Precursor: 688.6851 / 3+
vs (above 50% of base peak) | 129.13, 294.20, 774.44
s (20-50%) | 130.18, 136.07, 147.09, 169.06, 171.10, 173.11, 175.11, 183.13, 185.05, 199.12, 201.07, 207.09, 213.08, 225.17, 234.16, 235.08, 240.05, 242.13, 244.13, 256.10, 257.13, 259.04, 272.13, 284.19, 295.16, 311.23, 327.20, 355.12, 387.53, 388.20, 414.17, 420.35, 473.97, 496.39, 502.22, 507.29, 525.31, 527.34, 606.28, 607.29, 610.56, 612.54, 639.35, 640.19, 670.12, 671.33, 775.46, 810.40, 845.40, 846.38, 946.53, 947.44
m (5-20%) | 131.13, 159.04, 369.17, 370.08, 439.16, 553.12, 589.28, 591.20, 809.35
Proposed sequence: LQQQAALS(+79.97)PTTAPAVSSVSK, probability 80%; else LQQQAALSPT(+79.97)TAPAVSSVSK, probability 15%
Precursor neutral mass: 2063.033 Da
Ions assigned (first sequence): [(147.09, "y1"), (234.16, "y2"), (420.35, "y4"), (507.29, "y5"), (606.28, "y6"), (774.44, "y8"), (845.40, "y9"), (946.53, "y10"), (473.97, "y10++"), (242.13, "b2"), (610.56, "b11++"), (129.13, "y1-H2O"), (589.28, "y6-NH3"), (607.29, "y13-H3PO4++"), (775.46, "y8 13C"), (947.44, "y10 13C")]

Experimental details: Species of origin: Mus musculus. Recorded on Orbitrap Fusion Lumos. Low-resolution MS/MS; allow 0.5 m/z on fragment masses.